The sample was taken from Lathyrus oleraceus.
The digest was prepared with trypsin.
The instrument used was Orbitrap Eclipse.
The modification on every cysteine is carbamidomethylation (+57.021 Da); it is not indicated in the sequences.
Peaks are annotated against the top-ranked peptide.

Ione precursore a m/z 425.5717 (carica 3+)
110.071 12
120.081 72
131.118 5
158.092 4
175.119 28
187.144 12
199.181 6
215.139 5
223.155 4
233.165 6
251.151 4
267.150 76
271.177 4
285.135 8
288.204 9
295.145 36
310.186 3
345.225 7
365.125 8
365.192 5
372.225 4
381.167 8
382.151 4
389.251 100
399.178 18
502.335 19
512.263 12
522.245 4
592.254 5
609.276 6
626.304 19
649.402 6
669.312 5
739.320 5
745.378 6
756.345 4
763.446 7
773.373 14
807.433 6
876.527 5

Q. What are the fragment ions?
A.
* 110.071 = Imm-H
* 120.081 = Imm-F
* 158.092 = y_1-NH3
* 175.119 = y_1
* 187.144 = internal IT-CO
* 215.139 = internal IT
* 223.155 = internal HI-CO
* 251.151 = internal HI
* 271.177 = y_2-NH3
* 285.135 = internal FH
* 288.204 = y_2
* 365.192 = internal HIN
* 372.225 = y_3-NH3
* 381.167 = b_3-H2O
* 382.151 = b_3-NH3
* 389.251 = y_3
* 399.178 = b_3
* 502.335 = y_4
* 512.263 = b_4
* 609.276 = b_5-NH3
* 626.304 = b_5
* 649.402 = y_5
* 745.378 = a_6
* 756.345 = b_6-NH3
* 763.446 = y_6
* 773.373 = b_6
* 876.527 = y_7

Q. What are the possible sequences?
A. NFHINFITLR (confidence 99%)

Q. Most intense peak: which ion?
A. m/z 389.251: y_3, the last 3 residues (TLR), charge 1+.